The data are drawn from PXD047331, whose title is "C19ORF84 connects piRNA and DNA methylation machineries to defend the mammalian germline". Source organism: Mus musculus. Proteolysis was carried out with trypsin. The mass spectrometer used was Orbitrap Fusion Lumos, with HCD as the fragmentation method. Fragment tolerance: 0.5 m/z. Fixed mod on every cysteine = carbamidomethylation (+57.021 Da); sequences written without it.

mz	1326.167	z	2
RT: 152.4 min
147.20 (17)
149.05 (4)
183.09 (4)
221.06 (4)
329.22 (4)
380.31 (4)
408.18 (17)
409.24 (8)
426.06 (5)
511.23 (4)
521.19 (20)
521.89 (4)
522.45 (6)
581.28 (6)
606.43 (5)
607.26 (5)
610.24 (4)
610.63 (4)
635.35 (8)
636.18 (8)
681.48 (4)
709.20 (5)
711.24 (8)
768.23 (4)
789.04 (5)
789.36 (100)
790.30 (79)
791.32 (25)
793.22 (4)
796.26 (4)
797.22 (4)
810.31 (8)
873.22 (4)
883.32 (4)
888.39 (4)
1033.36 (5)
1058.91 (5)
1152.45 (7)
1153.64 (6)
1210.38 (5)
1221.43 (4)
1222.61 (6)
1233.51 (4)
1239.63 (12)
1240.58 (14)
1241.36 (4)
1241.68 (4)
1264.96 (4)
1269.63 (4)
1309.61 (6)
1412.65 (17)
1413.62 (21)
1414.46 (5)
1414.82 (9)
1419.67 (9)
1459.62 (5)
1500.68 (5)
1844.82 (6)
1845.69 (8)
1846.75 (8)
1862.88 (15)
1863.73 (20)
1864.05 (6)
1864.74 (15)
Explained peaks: y6 at 635.35, y8 at 789.36, y9 at 888.39, y15 at 1412.65, b8 at 711.24, b9 at 810.31, b12 at 1152.45, b13 at 1239.63, b20 at 1862.88, y5-NH3 at 521.19, b2-H2O at 183.09, b5-H2O at 426.06, b7-H2O at 636.18, b13-H2O at 1221.43, b13-NH3 at 1222.61, b20-H2O at 1844.82, b20-NH3 at 1845.69, b12 isotope at 1153.64, b20-NH3 isotope at 1846.75, b20 isotope at 1863.73
Putative IDs:
1. SLDGAPIGVVDQSPPGEGSVPGPGVISY, strong, 90%
Mods: none
Intensity explained: 42%
Bonds covered: 7 of 27
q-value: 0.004
Protein match: Band 4.1-like protein 2 (Epb41l2, O70318)
Position in protein: 543-570
Organism: Mus musculus
Neutral mass: 2650.319 Da
Peptide ends: one end was not made by the enzyme
Order taken from the database: S1-G8, V10-Q12, P14-S19, P21-G22, P23-Y28